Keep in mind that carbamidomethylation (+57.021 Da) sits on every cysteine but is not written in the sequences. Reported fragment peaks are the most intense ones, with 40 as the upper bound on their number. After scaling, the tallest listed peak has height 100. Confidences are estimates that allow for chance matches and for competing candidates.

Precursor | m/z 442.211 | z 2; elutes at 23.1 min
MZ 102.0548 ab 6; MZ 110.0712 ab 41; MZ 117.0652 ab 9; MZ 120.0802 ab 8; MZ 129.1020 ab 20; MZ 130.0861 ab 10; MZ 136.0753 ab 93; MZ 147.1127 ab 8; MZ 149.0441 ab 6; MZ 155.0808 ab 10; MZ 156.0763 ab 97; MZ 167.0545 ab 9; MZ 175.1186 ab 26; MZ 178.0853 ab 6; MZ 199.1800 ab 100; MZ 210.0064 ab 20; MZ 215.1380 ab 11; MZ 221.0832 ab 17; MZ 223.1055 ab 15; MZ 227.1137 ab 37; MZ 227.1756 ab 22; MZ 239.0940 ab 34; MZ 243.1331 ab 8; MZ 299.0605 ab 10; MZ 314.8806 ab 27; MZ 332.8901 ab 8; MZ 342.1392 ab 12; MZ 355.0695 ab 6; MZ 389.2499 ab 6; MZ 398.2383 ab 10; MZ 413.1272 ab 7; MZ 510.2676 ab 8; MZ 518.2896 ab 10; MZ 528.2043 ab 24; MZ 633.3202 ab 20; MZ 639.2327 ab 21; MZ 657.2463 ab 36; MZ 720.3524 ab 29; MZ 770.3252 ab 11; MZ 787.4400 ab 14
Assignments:
175.1186 y1 +R
389.2499 y3 +IT
518.2896 y4 +E
633.3202 y5 +D
720.3524 y6 +S
223.1055 a2
102.0548 immonium E
136.0753 immonium Y
First choice: YSDEITR (confidence 98%)
Modifications: none; Chemical formula: C37H58N10O15; Theoretical neutral mass: 882.4083 Da; Residues the ladder does not order: I5-T6

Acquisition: Peptides were generated by digestion with trypsin. The spectra were recorded on Q Exactive HF-X.